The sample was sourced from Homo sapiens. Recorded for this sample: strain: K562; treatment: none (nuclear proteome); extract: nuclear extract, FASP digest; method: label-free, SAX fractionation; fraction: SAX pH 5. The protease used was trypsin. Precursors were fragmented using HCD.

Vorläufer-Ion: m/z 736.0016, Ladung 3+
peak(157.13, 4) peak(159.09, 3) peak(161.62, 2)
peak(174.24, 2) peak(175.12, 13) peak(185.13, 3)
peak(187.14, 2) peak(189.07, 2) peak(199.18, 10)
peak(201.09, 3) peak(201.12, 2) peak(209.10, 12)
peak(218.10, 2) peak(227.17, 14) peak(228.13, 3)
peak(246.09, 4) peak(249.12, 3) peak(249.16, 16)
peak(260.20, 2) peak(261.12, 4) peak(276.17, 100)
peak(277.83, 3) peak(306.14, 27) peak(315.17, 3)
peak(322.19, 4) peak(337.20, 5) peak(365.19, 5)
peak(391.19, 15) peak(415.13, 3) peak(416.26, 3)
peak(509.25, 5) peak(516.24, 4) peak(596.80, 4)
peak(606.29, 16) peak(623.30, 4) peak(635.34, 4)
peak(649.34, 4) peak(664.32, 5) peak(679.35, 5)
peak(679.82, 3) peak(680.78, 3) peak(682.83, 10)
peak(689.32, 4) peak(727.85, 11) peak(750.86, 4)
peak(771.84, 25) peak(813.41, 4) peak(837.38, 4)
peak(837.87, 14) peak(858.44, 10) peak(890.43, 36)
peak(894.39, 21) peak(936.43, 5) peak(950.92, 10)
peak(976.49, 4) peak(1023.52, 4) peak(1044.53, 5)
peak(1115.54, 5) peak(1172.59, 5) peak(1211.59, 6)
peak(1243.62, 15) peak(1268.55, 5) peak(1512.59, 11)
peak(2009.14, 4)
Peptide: AAYLNMSEDPSHPSMALN(+0.98)TR, 0.90
PTMs: deamidation on N18
Calculated mass: 2204.9831 Da
Precursor mass error: -0.0 ppm
Source protein: Chromodomain-helicase-DNA-binding protein 4 (CHD4, Q14839)
Residues: 1802-1821
Neutral mass: 2204.983 Da
Labelled peaks: internal AL-CO (157.13), y1 (175.12), internal AL (185.13), internal NM-CO (218.10), internal LN (228.13), internal NM (246.09), y2 (276.17), b3 (306.14), y3 (391.19), b5-NH3 (516.24), y11++ (606.29), b6 (664.32), y6-NH3 (689.32), y14++ (771.84), y15++ (837.38), y8 (890.43), y16++ (894.39), y17++ (950.92), y11 (1211.59)